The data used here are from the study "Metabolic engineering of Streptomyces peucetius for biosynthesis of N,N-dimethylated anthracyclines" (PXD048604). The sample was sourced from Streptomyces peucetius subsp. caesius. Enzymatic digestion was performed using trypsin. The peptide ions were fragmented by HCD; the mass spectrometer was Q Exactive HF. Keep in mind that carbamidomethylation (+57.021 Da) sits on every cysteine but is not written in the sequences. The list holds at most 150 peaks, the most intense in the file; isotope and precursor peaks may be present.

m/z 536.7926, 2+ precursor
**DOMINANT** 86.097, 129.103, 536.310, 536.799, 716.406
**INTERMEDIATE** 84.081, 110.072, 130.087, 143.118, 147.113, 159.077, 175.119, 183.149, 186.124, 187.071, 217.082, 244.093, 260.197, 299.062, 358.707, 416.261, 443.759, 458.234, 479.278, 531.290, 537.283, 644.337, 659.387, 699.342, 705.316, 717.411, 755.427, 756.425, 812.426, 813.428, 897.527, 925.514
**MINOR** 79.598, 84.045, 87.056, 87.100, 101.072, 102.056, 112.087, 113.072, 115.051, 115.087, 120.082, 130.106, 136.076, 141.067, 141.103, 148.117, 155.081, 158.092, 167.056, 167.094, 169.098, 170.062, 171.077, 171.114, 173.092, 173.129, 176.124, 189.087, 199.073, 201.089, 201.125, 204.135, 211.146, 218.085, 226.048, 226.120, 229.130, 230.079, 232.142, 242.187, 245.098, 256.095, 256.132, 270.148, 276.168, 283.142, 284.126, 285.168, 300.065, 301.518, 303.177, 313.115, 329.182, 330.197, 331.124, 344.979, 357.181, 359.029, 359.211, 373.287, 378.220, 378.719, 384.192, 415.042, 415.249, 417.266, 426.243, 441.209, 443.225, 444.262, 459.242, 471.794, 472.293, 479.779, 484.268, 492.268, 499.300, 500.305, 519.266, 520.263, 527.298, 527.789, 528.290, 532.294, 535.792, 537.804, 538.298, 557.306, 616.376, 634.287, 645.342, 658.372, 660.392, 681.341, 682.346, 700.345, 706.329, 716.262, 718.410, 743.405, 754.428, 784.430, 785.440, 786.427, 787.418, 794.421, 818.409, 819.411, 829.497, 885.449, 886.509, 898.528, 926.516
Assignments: 147.113 (y1 +K) | 204.135 (y2 +G) | 659.387 (y6) | 330.197 (y6++) | 716.406 (y7 +G) | 358.707 (y7++) | 829.497 (y8 +L) | 415.249 (y8++) | 886.509 (y9 +G) | 443.759 (y9++) | 479.278 (y10++ +A) | 187.071 (b2 +DA) | 244.093 (b3 +G) | 357.181 (b4 +L) | 129.103 (y1-H2O) | 130.087 (y1-NH3) | 186.124 (y2-H2O) | 159.077 (a2) | 329.182 (a4) | 527.789 (parent-H2O++) | 84.081 (imm(K-NH3)) | 86.097 (imm(L/I)) | 112.087 (imm(R-NH3)) | 87.100 (imm(L/I) isotope) | 130.106 (y1-H2O isotope) | 148.117 (y1 isotope) | 245.098 (b3 isotope) | 359.211 (y7++ isotope) | 444.262 (y9++ isotope) | 479.779 (y10++ isotope) | 528.290 (parent-H2O++ isotope) | 660.392 (y6 isotope) | 717.411 (y7 isotope) | 718.410 (y7 2nd isotope)
Proposed sequence: DAGLGRDLAGK, 99%
Elemental formula: C44H77N15O16
Calculated mass: 1071.5673 Da
Precursor error: +3.1 ppm
Intensity explained: 39%
Backbone bonds with an ion: 7 of 10
Measured neutral mass: 1071.571 Da